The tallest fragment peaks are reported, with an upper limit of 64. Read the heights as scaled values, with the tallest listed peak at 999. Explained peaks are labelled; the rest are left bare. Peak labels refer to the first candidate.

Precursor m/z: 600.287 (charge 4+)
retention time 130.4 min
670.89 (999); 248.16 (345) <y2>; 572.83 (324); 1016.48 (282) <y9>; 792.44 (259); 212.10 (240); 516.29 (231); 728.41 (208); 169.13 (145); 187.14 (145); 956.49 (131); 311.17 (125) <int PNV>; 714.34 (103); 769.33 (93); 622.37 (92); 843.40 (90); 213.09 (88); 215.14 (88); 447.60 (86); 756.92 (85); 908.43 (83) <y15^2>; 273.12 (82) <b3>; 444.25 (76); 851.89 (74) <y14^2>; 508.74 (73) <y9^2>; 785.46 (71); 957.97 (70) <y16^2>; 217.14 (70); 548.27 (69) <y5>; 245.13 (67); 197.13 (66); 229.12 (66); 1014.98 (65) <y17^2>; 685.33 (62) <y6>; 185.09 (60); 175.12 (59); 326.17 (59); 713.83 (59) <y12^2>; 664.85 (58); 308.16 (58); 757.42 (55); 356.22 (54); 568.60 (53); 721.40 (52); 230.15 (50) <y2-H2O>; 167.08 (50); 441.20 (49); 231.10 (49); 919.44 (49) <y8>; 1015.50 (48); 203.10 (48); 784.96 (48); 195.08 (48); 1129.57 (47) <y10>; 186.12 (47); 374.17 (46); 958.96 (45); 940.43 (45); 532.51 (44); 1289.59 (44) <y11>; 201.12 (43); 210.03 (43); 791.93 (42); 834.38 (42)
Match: TGNPNVIFEHC(+57.02)LPSFHNADTK - 0.99
PTMs: carbamidomethylation on C11
Explained intensity: 24%
Bond coverage: 13 of 20
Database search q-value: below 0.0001
Order not shown by the fragments: T1-N3, F8-E9, S14-F15, N17-D19, T20-K21

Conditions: Taxonomy: Staphylococcus aureus. Experimental condition: material: cytoplasmic proteins; method: label-free nanoLC-MS/MS. enzyme=trypsin.